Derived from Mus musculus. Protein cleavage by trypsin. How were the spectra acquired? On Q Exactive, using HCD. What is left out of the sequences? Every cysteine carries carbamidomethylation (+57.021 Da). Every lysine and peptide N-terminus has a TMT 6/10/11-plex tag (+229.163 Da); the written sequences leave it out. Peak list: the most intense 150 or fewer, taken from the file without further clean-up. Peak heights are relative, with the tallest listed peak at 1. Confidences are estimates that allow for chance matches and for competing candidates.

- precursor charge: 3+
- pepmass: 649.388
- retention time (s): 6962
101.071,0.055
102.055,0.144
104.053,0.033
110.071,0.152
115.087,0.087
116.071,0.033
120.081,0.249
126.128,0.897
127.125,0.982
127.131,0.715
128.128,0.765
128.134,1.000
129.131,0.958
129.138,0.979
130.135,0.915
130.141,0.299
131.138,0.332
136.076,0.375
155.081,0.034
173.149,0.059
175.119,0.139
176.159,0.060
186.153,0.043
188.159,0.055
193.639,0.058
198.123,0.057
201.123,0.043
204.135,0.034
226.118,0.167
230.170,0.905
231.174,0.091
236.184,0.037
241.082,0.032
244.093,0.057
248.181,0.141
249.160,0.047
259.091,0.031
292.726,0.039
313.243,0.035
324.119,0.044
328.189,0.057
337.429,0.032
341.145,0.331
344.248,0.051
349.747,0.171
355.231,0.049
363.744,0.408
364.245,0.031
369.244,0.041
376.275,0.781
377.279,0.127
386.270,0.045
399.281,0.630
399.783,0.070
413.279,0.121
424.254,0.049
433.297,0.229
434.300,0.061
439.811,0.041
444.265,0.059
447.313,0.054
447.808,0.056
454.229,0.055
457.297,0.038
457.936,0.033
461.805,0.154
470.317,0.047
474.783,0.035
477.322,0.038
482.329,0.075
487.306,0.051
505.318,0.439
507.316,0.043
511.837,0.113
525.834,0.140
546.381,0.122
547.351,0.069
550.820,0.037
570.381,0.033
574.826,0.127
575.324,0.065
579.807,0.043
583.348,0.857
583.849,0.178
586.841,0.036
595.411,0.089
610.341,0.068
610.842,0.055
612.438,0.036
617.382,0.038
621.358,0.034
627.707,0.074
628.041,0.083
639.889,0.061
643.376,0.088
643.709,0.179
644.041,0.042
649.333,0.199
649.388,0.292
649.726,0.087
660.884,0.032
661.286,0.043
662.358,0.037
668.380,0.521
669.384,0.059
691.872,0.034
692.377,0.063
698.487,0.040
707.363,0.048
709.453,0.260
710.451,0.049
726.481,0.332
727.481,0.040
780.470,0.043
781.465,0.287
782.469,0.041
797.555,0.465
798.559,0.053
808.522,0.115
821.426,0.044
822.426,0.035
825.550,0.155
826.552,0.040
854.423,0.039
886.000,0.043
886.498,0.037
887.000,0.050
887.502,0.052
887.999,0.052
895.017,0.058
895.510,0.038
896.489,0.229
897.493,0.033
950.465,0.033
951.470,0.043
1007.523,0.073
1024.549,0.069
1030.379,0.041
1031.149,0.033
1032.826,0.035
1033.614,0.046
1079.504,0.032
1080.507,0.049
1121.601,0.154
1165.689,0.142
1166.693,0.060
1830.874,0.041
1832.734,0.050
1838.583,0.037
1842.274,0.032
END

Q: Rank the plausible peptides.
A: RILNVPQDLYEK, secure, 99%

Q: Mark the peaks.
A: 101.071 is imm Q, 102.055 is imm E, 126.128 is tag reporter, 127.125 is tag reporter, 127.131 is tag reporter, 128.128 is tag reporter, 128.134 is tag reporter, 129.131 is tag reporter, 129.138 is tag reporter, 130.135 is tag reporter, 130.141 is tag reporter, 131.138 is tag reporter, 136.076 is imm Y, 193.639 is b1²⁺, 198.123 is PQ-CO internal, 226.118 is PQ internal, 230.170 is intact tag, 231.174 is intact tag isotope, 244.093 is QD internal, 341.145 is PQD internal, 355.231 is b4-NH3²⁺, 363.744 is b4²⁺, 364.245 is b4²⁺ isotope, 376.275 is y1, 377.279 is y1 isotope, 386.270 is b1, 413.279 is b5²⁺, 424.254 is LNVP internal, 454.229 is PQDL internal, 461.805 is b6²⁺, 482.329 is b2-NH3, 487.306 is y2-H2O, 505.318 is y2, 525.834 is b7²⁺, 583.348 is b8²⁺, 583.849 is b8²⁺ isotope, 595.411 is b3-NH3, 612.438 is b3, 639.889 is b9²⁺, 643.709 is prec-NH3³⁺, 644.041 is prec-NH3³⁺ isotope, 649.388 is prec³⁺, 649.726 is prec³⁺ isotope, 668.380 is y3, 669.384 is y3 isotope, 698.487 is a4, 709.453 is b4-NH3, 710.451 is b4-NH3 isotope, 726.481 is b4, 727.481 is b4 isotope, 781.465 is y4, 782.469 is y4 isotope, 797.555 is a5, 798.559 is a5 isotope, 808.522 is b5-NH3, 825.550 is b5, 826.552 is b5 isotope, 896.489 is y5, 897.493 is y5 isotope, 1007.523 is y6-NH3, 1024.549 is y6, 1121.601 is y7, 1165.689 is b8, 1166.693 is b8 isotope

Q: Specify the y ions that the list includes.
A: y1, y2, y3, y4, y5, y6 and y7.

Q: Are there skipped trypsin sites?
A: Cleavage was missed after R1, for a total of 1.